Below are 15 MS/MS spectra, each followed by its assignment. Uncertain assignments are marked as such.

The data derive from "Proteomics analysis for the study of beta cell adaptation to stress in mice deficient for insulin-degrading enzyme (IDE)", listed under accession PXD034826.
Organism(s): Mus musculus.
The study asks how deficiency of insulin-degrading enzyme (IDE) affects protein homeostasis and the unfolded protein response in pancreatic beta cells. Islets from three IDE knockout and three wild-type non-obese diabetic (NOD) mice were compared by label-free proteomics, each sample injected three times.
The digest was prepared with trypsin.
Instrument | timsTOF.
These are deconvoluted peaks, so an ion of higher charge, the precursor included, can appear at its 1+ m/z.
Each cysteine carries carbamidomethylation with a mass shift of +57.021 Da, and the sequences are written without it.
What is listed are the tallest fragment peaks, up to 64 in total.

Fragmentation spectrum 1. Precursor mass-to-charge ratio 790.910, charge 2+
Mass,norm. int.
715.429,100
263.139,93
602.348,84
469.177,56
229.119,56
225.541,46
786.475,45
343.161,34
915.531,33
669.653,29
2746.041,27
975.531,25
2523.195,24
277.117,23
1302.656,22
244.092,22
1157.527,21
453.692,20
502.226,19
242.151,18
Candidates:
  IQESGDHVSSPRLR 60%
Peak identities:
mz,ion
715.429,y6+
242.151,b2+

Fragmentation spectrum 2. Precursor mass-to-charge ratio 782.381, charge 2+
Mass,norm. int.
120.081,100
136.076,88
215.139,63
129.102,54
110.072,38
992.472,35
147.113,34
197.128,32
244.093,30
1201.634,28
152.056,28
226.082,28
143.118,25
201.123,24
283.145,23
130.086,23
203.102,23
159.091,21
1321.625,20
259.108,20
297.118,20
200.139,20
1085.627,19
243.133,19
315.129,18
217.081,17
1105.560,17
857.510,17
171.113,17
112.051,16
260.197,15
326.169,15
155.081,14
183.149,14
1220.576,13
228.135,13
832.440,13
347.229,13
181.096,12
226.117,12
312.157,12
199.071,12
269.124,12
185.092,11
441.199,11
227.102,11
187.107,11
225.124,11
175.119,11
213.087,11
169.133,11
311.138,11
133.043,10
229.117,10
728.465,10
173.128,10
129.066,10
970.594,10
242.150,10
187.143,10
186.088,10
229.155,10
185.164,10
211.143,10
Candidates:
  EITDLCNELESLK 99%
Share of listed intensity explained: 28% | Stretches of unproven order: E1-I2, N7-E10
Peak identities:
mz,ion
215.139,a2+
129.102,y1-H2O+
992.472,y8+
147.113,y1+
130.086,y1-NH3+
1321.625,y11+
243.133,b2+
1105.560,y9+
260.197,y2+
326.169,b3-H2O+
1220.576,y10+
832.440,y7+
347.229,y3+
441.199,b4-H2O+
225.124,b2-H2O+
133.043,imm C(cam)

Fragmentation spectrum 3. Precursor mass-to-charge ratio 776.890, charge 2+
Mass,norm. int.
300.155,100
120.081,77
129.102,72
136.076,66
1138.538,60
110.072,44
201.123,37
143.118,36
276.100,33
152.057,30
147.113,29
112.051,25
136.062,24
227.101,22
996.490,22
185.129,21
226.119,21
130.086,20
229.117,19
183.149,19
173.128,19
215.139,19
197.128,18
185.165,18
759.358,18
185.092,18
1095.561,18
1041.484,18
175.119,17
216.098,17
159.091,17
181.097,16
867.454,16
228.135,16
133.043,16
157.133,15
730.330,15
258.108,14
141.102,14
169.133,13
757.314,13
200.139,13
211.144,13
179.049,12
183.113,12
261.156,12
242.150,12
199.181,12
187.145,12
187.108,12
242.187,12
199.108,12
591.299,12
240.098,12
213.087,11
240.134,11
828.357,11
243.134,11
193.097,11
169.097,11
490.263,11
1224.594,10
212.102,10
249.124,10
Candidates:
  LSQEVEYLTEDVK 99%
Share of listed intensity explained: 24% | Stretches of unproven order: L1-S2, Y7-L8, T9-V12
Peak identities:
mz,ion
129.102,y1-H2O+
136.076,imm Y
201.123,b2+
147.113,y1+
996.490,y8+
130.086,y1-NH3+
173.128,a2+
1095.561,y9+
867.454,y7+
183.113,b2-H2O+
591.299,y5+
1224.594,y10+

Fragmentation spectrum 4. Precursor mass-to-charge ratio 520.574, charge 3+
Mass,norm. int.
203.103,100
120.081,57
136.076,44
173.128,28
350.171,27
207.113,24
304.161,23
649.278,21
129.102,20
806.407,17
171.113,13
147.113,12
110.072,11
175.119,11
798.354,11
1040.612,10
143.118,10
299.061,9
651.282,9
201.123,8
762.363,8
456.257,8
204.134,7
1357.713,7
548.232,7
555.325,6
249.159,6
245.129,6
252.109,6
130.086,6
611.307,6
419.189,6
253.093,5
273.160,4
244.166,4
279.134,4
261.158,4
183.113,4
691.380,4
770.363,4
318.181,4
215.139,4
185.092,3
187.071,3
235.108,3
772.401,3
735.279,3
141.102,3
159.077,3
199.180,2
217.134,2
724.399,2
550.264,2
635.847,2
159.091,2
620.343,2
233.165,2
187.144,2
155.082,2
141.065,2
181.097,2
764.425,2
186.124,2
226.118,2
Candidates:
  GGHINDGFLTEDER 99%
Share of listed intensity explained: 27% | Stretches of unproven order: G1-H3, I4-G7
Peak identities:
mz,ion
120.081,imm F
304.161,y2+
649.278,y5+
110.072,imm H
175.119,y1+
798.354,b8+
651.282,b7+
762.363,y6+
548.232,y4+
252.109,b3+
419.189,y3+
770.363,a8+
318.181,int GFL

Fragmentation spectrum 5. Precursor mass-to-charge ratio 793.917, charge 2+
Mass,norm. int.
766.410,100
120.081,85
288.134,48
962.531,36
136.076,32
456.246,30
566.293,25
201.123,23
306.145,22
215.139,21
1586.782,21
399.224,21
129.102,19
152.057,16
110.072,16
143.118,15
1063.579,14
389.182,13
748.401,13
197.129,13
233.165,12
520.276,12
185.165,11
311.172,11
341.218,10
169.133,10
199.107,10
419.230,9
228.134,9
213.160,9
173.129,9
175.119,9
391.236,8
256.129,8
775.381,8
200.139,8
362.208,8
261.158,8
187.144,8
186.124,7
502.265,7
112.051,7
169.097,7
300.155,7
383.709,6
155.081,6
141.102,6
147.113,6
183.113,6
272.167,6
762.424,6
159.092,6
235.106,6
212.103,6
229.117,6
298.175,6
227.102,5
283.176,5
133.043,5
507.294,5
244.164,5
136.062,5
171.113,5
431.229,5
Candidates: unassigned

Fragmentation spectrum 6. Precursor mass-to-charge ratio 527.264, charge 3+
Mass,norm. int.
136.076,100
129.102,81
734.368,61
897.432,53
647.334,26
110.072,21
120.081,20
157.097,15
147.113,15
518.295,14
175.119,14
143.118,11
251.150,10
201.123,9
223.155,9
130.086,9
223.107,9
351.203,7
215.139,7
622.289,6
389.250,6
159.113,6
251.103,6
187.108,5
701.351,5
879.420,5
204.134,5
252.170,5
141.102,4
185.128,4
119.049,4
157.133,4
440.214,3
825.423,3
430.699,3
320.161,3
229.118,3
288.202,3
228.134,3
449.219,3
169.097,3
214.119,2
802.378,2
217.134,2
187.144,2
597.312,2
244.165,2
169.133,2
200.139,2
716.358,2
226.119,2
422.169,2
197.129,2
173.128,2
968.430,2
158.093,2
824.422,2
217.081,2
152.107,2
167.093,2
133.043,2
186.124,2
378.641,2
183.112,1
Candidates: no confident match

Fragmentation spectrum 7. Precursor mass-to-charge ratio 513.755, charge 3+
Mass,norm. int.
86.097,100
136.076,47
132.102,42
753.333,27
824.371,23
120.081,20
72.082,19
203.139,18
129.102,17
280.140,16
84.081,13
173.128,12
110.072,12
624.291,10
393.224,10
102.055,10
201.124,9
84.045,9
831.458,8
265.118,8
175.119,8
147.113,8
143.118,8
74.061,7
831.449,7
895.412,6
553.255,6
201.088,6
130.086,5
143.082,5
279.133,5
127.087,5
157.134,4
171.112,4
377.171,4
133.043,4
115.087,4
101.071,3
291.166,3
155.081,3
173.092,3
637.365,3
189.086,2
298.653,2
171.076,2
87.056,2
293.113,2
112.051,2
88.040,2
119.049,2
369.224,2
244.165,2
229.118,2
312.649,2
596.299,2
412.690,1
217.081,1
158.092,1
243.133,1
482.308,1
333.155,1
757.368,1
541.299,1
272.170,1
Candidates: no reliable match

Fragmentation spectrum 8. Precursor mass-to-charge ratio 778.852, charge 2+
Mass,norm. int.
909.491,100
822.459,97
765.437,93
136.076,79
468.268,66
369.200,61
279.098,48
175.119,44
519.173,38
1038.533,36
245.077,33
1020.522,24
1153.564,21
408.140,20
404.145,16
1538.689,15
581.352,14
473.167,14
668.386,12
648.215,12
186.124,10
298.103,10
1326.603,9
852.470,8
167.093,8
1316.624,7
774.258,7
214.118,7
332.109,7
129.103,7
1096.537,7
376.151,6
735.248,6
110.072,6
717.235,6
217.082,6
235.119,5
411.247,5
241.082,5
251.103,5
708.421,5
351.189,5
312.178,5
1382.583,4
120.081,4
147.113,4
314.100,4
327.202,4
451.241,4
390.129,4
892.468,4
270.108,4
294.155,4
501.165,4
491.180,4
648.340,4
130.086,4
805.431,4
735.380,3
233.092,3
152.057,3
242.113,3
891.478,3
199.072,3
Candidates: no confident match

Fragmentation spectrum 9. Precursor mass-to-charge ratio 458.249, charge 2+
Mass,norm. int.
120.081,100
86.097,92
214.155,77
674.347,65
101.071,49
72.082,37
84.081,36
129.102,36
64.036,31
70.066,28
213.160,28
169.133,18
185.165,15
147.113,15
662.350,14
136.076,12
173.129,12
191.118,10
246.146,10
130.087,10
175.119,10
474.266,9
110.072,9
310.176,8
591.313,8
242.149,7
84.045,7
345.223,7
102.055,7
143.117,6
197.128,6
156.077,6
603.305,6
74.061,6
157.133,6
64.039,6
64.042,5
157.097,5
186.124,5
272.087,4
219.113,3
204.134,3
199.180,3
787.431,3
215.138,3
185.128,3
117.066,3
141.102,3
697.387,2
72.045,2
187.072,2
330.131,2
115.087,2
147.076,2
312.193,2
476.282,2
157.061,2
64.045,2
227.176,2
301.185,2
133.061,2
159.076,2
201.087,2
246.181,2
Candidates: no peptide assigned

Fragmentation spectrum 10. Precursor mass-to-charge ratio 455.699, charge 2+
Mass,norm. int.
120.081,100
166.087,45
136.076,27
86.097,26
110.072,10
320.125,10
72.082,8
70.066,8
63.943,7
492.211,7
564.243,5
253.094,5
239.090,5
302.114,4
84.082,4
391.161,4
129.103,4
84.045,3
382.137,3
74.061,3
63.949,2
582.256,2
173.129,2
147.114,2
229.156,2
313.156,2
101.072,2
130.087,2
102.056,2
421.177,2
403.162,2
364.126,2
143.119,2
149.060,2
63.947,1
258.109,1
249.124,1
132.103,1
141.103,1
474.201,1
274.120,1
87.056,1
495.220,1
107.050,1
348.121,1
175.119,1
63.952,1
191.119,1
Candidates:
  HDELSYF 70%
Peak identities:
mz,ion
120.081,imm F
166.087,y1+
136.076,imm Y
86.097,imm L/I
110.072,imm H
564.243,b5-H2O+
253.094,b2+
84.045,imm E-H2O
382.137,b3+
582.256,b5+
102.056,imm E
364.126,b3-H2O+
495.220,b4+

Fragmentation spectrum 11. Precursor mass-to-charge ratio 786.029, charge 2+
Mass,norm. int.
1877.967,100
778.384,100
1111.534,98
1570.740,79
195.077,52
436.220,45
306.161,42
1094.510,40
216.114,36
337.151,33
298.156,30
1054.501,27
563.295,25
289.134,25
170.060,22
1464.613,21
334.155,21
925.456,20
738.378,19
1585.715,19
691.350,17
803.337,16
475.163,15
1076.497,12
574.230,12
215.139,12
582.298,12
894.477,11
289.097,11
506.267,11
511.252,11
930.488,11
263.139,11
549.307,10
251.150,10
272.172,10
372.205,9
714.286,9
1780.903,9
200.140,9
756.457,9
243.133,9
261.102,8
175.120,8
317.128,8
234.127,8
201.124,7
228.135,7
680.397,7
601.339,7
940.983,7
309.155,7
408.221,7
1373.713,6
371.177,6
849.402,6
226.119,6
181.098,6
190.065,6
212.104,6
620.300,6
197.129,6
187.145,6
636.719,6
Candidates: unassigned

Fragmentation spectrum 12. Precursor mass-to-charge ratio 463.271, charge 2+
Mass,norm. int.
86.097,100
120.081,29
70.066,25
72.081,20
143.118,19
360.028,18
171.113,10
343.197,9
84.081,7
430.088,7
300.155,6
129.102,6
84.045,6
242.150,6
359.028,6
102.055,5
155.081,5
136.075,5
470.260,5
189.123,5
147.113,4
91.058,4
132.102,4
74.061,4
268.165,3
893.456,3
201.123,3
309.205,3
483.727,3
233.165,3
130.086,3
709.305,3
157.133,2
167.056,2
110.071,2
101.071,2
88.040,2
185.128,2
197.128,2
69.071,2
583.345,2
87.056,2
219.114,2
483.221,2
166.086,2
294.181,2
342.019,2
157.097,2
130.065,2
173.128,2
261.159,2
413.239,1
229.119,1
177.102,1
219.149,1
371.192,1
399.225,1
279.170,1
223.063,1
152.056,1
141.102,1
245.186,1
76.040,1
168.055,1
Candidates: unassigned

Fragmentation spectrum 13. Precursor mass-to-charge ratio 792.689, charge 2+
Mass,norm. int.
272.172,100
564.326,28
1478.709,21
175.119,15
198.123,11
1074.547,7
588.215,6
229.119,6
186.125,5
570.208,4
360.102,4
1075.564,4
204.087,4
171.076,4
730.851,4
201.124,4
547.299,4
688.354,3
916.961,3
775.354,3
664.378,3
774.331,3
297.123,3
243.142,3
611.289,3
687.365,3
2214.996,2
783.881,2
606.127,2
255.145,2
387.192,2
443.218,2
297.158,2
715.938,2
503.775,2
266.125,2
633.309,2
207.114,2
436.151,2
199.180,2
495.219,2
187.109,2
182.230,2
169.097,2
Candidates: no peptide assigned

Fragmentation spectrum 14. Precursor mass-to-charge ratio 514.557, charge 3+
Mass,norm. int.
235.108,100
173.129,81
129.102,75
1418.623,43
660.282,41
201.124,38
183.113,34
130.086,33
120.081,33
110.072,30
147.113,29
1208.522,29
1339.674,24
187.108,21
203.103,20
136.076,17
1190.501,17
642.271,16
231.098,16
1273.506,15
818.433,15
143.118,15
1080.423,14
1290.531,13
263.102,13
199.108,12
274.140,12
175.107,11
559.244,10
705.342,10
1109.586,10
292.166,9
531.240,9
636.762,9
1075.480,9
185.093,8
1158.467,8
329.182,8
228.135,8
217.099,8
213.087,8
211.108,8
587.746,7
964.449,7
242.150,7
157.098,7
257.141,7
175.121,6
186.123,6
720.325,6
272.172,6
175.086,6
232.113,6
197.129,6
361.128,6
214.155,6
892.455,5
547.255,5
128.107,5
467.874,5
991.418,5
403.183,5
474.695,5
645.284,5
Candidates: unknown

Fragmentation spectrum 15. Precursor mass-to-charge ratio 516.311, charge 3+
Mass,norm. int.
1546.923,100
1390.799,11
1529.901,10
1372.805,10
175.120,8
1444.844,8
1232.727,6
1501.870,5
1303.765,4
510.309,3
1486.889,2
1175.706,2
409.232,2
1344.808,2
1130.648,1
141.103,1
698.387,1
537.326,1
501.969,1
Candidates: none found